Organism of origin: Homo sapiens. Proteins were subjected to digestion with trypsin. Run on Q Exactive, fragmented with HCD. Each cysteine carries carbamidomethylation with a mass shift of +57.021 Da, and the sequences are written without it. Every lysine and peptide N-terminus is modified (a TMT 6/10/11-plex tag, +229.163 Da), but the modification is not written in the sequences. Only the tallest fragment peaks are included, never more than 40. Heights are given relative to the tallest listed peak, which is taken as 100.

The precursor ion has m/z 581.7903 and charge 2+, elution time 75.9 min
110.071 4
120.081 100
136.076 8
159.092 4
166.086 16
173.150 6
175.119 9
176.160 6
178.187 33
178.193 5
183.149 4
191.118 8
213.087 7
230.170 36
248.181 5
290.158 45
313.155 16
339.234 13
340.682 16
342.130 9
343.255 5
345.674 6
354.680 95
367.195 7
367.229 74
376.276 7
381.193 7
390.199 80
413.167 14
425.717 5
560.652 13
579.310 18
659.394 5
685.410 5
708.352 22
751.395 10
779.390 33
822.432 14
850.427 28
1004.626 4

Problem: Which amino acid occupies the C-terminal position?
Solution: That is phenylalanine (F).

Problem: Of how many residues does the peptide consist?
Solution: Its length is 8 residues.

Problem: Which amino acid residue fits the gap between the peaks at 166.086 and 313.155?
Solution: With a residue mass of 147.068, phenylalanine (F) matches the gap of 147.069.

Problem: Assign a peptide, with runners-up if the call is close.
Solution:
- HPDEAAFF 0.99

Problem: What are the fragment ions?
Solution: 110.071 immonium H, 120.081 immonium F, 166.086 y(1), 213.087 internal-PD, 230.170 tag ion, 313.155 y(2), 339.234 a(1), 342.130 internal-PDE, 345.674 b(4)-H2O++, 354.680 b(4)++, 367.229 b(1), 381.193 b(5)-H2O++, 390.199 b(5)++, 413.167 internal-PDEA, 425.717 b(6)++, 579.310 b(3), 708.352 b(4), 751.395 a(5), 779.390 b(5), 822.432 a(6), 850.427 b(6)